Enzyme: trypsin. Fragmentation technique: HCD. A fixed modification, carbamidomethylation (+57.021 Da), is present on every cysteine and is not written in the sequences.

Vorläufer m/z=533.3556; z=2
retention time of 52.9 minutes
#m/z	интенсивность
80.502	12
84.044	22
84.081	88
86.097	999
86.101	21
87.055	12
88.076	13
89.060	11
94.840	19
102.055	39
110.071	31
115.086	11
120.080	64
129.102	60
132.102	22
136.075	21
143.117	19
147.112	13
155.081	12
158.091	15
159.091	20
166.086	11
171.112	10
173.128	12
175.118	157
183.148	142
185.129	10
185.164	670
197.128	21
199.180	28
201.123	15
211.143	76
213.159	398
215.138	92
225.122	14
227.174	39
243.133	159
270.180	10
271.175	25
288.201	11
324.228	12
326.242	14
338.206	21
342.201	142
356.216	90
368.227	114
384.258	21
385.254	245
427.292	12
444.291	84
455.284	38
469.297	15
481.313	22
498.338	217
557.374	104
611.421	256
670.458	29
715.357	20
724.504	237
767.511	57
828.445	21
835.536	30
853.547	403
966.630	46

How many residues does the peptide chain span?
Peptide length = 9 residues.

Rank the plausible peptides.
VLELLLPIR, probability 0.99

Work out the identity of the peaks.
y1 175.12
y2 288.20
y3 385.25
y4 498.34
y5 611.42
y6 724.50
y7 853.55
y8 966.63
b2 213.16
b3 342.20
b4 455.28
y1-NH3 158.09
y2-NH3 271.18
y3-NH3 368.23
y4-NH3 481.31
y7-H2O 835.54
a2 185.16
a4 427.29
int(LP-CO) 183.15
int(LL-CO) 199.18
int(LP) 211.14
int(LE-CO) 215.14
int(LE-H2O) 225.12
int(LL) 227.17
int(LE) 243.13
int(LLP) 324.23
int(LEL-H2O) 338.21
int(LEL) 356.22
int(LELL) 469.30
imm(E-H2O) 84.04
imm(L/I) 86.10
imm(E) 102.06
Probable co-eluting peptide: SKAEELGLPILGVLR, 3+, precursor 532.32. Ions: y4 444.29, y5 557.37, y6 670.46, b7 715.36, y7 767.51, b8 828.45